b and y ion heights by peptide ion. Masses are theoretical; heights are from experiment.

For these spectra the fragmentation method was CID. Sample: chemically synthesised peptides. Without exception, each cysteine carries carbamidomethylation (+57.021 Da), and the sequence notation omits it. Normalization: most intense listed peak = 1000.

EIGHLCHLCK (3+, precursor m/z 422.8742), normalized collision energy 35
147.113: 107 y1
154.075: 5 y2^2+
219.111: 8 b4^2+
243.134: 145 b2
279.147: 120 y4^2+
300.155: 102 b3
307.143: 83 y2
355.668: 30 b6^2+
359.162: 344 y5^2+
415.704: 371 y6^2+
420.228: 92 y3
484.234: 124 y7^2+
512.744: 1000 y8^2+
550.298: 30 b5
557.286: 62 y4
560.755: 394 b9^2+
569.286: 177 y9^2+
717.317: 52 y5
830.401: 17 y6
960.472: 3 b8
967.460: 1 y7
1024.482: 2 y8

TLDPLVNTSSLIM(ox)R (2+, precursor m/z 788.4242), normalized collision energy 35
322.154: 54 y2
330.166: 75 b3
412.221: 3 y7^2+
427.219: 14 b4
435.238: 91 y3
469.242: 1 y8^2+
518.776: 3 y9^2+
540.303: 92 b5
548.323: 74 y4
575.318: 14 y10^2+
635.354: 156 y5
639.371: 520 b6
681.358: 531 y12^2+
722.387: 209 y6
737.900: 14 y13^2+
753.414: 102 b7
823.434: 202 y7
854.462: 93 b8
937.477: 1000 y8
941.494: 68 b9
1028.526: 29 b10
1036.546: 291 y9
1141.610: 43 b11
1149.630: 38 y10
1246.682: 280 y11
1254.694: 43 b12
1361.709: 120 y12
1401.729: 27 b13
1474.793: 1 y13

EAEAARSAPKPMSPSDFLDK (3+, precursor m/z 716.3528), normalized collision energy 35
201.087: 10 b2
262.140: 68 y2
330.130: 18 b3
358.172: 6 b7^2+
375.224: 43 y3
393.691: 3 b8^2+
401.167: 7 b4
411.206: 37 y7^2+
442.217: 17 b9^2+
472.204: 22 b5
506.265: 23 b10^2+
520.242: 11 y9^2+
522.292: 440 y4
554.791: 153 b11^2+
568.768: 676 y10^2+
620.311: 50 b12^2+
628.305: 62 b6
632.816: 13 y11^2+
637.319: 32 y5
663.827: 40 b13^2+
681.342: 128 y12^2+
716.861: 1 y13^2+
724.351: 29 y6
755.870: 16 b15^2+
760.377: 46 y14^2+
786.374: 571 b8
813.383: 553 b16^2+
821.404: 590 y7
838.427: 17 y15^2+
873.946: 84 y16^2+
883.427: 53 b9
886.917: 70 b17^2+
908.436: 646 y8
909.464: 488 y17^2+
943.459: 112 b18^2+
973.986: 200 y18^2+
1000.973: 554 b19^2+
1009.504: 74 y19^2+
1011.522: 1000 b10
1039.476: 220 y9
1108.575: 6 b11
1136.529: 942 y10
1239.615: 17 b12
1264.624: 15 y11
1326.647: 4 b13
1361.677: 8 y12
1423.700: 1 b14
1519.746: 1 y14

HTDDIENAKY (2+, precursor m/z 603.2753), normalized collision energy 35
182.081: 79 y1
239.114: 116 b2
291.630: 8 b5^2+
310.176: 217 y2
354.141: 84 b3
356.151: 22 b6^2+
369.195: 13 y6^2+
381.213: 86 y3
413.172: 50 b7^2+
448.691: 32 b8^2+
469.168: 190 b4
484.222: 53 y8^2+
495.256: 1000 y4
512.738: 991 b9^2+
582.252: 270 b5
624.299: 53 y5
711.294: 264 b6
737.383: 263 y6
825.337: 215 b7
852.410: 105 y7
896.374: 967 b8
967.437: 222 y8
1024.469: 193 b9
1068.484: 268 y9

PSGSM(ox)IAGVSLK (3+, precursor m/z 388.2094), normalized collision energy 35
147.113: 469 y1
174.118: 79 y3^2+
185.092: 265 b2
242.114: 587 b3
252.163: 65 y5^2+
260.197: 205 y2
287.682: 124 y6^2+
329.146: 88 b4
344.224: 171 y7^2+
347.229: 22 y3
417.741: 92 y8^2+
446.297: 1000 y4
461.257: 127 y9^2+
476.181: 613 b5
489.768: 115 y10^2+
503.319: 241 y5
533.284: 293 y11^2+
574.356: 222 y6
589.265: 91 b6
660.302: 80 b7
687.440: 13 y7
816.392: 58 b9
834.475: 20 y8
903.424: 46 b10
921.507: 21 y9

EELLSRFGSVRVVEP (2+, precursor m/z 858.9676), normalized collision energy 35
245.113: 2 y2
259.092: 3 b2
344.182: 2 y3
372.177: 7 b3
393.229: 4 y7^2+
466.745: 5 b8^2+
485.261: 6 b4
510.261: 10 b9^2+
572.293: 5 b5
573.325: 14 y10^2+
599.351: 13 y5
616.841: 20 y11^2+
637.846: 113 b11^2+
673.383: 44 y12^2+
687.380: 32 b12^2+
698.420: 15 y6
728.394: 74 b6
729.925: 302 y13^2+
736.915: 105 b13^2+
785.452: 59 y7
794.446: 209 y14^2+
801.436: 1000 b14^2+
842.473: 53 y8
875.462: 9 b7
932.484: 10 b8
989.541: 59 y9
1019.516: 5 b9
1118.584: 23 b10
1145.643: 2 y10
1232.675: 9 y11
1274.685: 1 b11
1472.822: 6 b13
1601.865: 3 b14

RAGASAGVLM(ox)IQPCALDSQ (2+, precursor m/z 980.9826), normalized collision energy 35
285.167: 3 b3
349.135: 8 y3
356.204: 12 b4
443.236: 16 b5
462.219: 9 y4
514.273: 30 b6
522.287: 4 b11^2+
533.257: 19 y5
571.295: 19 b7
586.316: 10 b12^2+
670.363: 159 b8
693.287: 14 y6
714.858: 6 b14^2+
750.377: 61 b15^2+
783.447: 152 b9
790.340: 826 y7
806.919: 207 b16^2+
864.432: 236 b17^2+
907.948: 122 b18^2+
918.399: 230 y8
930.483: 102 b10
1031.483: 42 y9
1043.567: 396 b11
1171.625: 1000 b12
1178.518: 72 y10
1268.678: 22 b13
1291.602: 96 y11
1390.671: 11 y12
1428.709: 37 b14
1447.692: 25 y13
1499.746: 69 b15
1518.729: 9 y14
1605.761: 10 y15
1612.830: 19 b16
1676.798: 2 y16
1727.857: 3 b17
1733.820: 14 y17
1814.889: 2 b18

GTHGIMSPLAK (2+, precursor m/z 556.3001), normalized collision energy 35
159.076: 1 b2
218.150: 19 y2
258.163: 6 y5^2+
296.135: 74 b3
299.144: 2 b6^2+
331.234: 5 y3
353.157: 76 b4
380.225: 1 y7^2+
391.187: 11 b8^2+
428.287: 75 y4
466.241: 149 b5
477.265: 1000 y9^2+
483.247: 14 b10^2+
515.319: 94 y5
527.789: 19 y10^2+
597.281: 60 b6
646.359: 278 y6
684.313: 41 b7
759.443: 125 y7
781.366: 4 b8
816.465: 476 y8
894.450: 34 b9
953.524: 13 y9
965.487: 76 b10
1054.571: 1 y10